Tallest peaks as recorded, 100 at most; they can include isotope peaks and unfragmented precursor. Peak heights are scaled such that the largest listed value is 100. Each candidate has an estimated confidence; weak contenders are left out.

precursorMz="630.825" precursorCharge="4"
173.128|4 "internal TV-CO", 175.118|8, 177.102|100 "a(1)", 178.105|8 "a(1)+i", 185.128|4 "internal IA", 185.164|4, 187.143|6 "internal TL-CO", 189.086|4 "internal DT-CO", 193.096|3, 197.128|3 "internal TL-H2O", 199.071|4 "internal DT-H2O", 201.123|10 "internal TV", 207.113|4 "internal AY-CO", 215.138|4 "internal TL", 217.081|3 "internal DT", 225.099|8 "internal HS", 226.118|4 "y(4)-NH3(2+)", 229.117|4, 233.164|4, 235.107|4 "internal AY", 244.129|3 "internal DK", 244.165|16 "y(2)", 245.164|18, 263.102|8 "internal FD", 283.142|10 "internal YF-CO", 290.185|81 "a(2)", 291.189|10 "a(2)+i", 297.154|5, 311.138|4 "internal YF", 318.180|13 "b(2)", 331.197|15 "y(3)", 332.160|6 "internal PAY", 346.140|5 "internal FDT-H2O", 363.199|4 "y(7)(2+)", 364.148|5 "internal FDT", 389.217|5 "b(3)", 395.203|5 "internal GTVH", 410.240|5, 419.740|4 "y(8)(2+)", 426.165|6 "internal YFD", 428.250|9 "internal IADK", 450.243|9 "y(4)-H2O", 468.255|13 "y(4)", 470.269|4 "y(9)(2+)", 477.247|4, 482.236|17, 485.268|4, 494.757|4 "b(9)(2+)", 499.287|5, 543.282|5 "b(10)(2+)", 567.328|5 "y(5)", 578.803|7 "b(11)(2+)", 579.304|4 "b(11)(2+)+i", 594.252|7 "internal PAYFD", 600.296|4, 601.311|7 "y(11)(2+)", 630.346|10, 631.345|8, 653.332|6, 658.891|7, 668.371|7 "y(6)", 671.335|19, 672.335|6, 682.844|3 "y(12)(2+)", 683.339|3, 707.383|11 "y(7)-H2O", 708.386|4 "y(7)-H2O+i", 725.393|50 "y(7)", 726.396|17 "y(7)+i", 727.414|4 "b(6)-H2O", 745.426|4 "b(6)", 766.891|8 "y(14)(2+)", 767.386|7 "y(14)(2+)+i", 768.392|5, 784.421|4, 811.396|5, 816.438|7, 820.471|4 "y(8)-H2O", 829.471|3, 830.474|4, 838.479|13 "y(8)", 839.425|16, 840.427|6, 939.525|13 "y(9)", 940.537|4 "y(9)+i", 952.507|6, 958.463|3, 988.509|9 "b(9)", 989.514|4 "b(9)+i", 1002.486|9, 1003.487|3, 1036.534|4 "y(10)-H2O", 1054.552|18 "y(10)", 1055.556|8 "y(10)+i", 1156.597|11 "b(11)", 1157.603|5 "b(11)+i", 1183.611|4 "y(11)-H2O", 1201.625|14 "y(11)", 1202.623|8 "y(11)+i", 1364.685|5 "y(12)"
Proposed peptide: [+57.0215]-FIADKLAGDPAYFDTLGTVHSPK
ID confidence: moderate
Alternatives: none in contention
Neutral mass: 2519.271 Da

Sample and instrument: Taxonomy: Phaeodactylum tricornutum. Conditions of this sample: material: cells. Digestion enzyme: trypsin. Spectra were acquired on Q Exactive Plus.